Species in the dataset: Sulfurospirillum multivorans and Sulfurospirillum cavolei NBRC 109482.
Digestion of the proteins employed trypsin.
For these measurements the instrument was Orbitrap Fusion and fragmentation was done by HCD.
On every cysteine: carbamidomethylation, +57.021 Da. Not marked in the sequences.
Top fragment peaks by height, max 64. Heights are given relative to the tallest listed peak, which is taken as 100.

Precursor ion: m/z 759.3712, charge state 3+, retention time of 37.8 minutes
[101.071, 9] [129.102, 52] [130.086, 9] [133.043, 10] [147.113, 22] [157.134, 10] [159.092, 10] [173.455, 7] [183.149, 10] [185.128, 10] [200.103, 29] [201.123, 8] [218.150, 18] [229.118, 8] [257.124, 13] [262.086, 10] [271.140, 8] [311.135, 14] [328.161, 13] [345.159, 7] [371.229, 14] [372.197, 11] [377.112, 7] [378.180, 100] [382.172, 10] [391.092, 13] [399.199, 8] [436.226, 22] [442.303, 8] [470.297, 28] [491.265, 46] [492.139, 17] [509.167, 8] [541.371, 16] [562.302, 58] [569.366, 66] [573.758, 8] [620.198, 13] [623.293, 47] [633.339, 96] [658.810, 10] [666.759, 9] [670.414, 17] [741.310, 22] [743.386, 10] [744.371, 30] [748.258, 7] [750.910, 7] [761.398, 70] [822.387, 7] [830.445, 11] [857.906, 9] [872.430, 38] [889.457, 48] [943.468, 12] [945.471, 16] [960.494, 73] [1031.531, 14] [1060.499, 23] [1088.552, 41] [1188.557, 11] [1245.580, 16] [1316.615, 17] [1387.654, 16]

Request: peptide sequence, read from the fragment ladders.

Given a precursor m/z of 759.3712 and a charge of 3+, the neutral mass equals 2275.092 Da.

With water plus a proton (19.018) as the starting point, the y ladder from the C-terminus reads:
y1 147.113: +128.095 = K
y2 218.150: +71.037 = A
y3 378.180: +160.030 = C(+57.02)
y4 491.265: +113.085 = L/I
y5 562.302: +71.037 = A
y6 633.339: +71.037 = A
y7 761.398: +128.059 = Q
y8 889.457: +128.059 = Q
y9 960.494: +71.037 = A
y10 1031.531: +71.037 = A
y11 1088.552: +57.021 = G
Beyond the last y ion, up to the whole peptide (MH+): 1187.55 = residues left unassigned

b ladder from the N-terminus, baseline proton = 1.007:
b? 371.229: +370.222 = residues left unassigned
b? 470.297: +99.068 = V
b? 569.366: +99.069 = V
b? 670.414: +101.048 = T
b? 830.445: +160.031 = C(+57.02)
b? 945.471: +115.026 = D
b? 1060.499: +115.028 = D
b? 1188.557: +128.058 = Q
b? 1245.580: +57.023 = G
b? 1316.615: +71.035 = A
b? 1387.654: +71.039 = A

Putting the steps together: (370.222 Da)VVTCDDQGAAQQAALCAK. This is not a full sequence. I and L are not distinguished.

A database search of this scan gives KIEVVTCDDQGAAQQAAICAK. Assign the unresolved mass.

The gap of 370.222 is KIE, calculated 370.222.
Its calculated mass is 2275.094 Da, and the precursor gives 2275.092.

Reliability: high, 99%
Peak labels:
101.071,immonium Q
129.102,y1-H2O
130.086,y1-NH3
133.043,immonium C(cam)
147.113,y1
157.134,internal AI-CO
185.128,internal AI
200.103,internal AQ
201.123,y2-NH3
218.150,y2
229.118,internal EV
257.124,internal QQ
262.086,internal TC
271.140,internal AAQ
328.161,internal AQQ
345.159,internal AIC
371.229,b3
377.112,internal TCD
378.180,y3
391.092,internal CDD
399.199,internal AAQQ
442.303,a4
470.297,b4
491.265,y4
492.139,internal TCDD
541.371,a5
562.302,y5
569.366,b5
623.293,b11^2+
633.339,y6
658.810,b12^2+
670.414,b6
744.371,y7-NH3
761.398,y7
822.387,b15^2+
830.445,b7
857.906,b16^2+
872.430,y8-NH3
889.457,y8
943.468,y9-NH3
945.471,b8
960.494,y9
1031.531,y10
1060.499,b9
1088.552,y11
1188.557,b10
1245.580,b11
1316.615,b12
1387.654,b13